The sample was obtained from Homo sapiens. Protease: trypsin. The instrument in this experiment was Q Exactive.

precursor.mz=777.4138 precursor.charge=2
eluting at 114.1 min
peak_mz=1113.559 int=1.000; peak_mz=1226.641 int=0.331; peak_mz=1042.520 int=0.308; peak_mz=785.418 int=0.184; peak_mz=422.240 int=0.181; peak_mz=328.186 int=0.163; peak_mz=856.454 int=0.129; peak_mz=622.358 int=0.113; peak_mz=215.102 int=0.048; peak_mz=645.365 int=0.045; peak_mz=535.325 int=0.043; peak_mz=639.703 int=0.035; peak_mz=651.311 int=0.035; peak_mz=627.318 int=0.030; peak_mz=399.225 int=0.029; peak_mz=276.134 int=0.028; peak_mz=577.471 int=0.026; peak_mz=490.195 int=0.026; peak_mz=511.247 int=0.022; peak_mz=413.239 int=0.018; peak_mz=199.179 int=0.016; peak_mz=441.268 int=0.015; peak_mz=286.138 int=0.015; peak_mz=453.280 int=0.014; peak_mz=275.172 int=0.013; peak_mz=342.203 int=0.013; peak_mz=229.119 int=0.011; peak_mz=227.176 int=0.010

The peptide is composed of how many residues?
14 residues in total.

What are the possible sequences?
#1 VDIIADAAYSIFQK, probability 0.99

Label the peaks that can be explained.
275.172 y_2 +QK, 422.240 y_3 +F, 535.325 y_4 +I, 622.358 y_5 +S, 785.418 y_6 +Y, 856.454 y_7 +A, 1042.520 y_9 +DA, 1113.559 y_10 +A, 1226.641 y_11 +I, 215.102 b_2 +VD, 328.186 b_3 +I, 441.268 b_4 +I, 199.179 int(II-CO), 227.176 int(II), 229.119 int(DI), 276.134 int(FQ), 342.203 int(DII), 413.239 int(DIIA)

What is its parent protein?
Hydroxysteroid dehydrogenase-like protein 2 (HSDL2, Q6YN16), residues 221 to 234.

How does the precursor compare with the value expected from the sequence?
The theoretical value, m/z 777.4141, yields a relative error of -0.4 ppm.

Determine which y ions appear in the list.
y2, y3, y4, y5, y6, y7, y9, y10 and y11.

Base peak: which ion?
That peak, m/z 1113.559, is y_10: the last 10 residues (ADAAYSIFQK), charge 1+.